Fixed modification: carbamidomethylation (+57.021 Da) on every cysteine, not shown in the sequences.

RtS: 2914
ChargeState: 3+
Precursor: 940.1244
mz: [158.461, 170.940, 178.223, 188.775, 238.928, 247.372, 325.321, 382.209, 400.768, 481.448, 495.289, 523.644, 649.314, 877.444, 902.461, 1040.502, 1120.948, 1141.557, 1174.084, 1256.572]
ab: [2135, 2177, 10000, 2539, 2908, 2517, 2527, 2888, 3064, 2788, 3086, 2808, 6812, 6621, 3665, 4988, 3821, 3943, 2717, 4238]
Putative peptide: IKDEYPGVQLQQYDTYSACVEALK 90%
Molecular formula: C125H192N30O42S | Monoisotopic mass: 2817.3531 Da | Precursor mass error: -0.6 ppm | Share of listed intensity explained: 48% | Cleavages seen: 6 of 23 | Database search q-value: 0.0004 | Source protein: Glutamate binding protein (MSMEG_2727, A0QVX3) | Protein positions: 161-184 | Organism: Mycolicibacterium smegmatis | Neutral mass: 2817.351 Da
Matched peaks: b5 = 649.314; y8 = 877.444; y9 = 1040.502; y11 = 1256.572; y10 = 1141.557; b8 = 902.461; PGVQL internal = 495.289; PGVQ internal = 382.209

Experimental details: The sample analysed here came from Mycolicibacterium smegmatis. Experimental condition: material: cells; genotype: wild type (untagged); time: stationary phase (24 h); medium: Middlebrook 7H9 with 0.2% glycerol and 0.05% Tween 80; extract: anti-FLAG immunoprecipitation eluate. The digest was prepared with trypsin. Instrument: Orbitrap Fusion Lumos (fragmentation by HCD).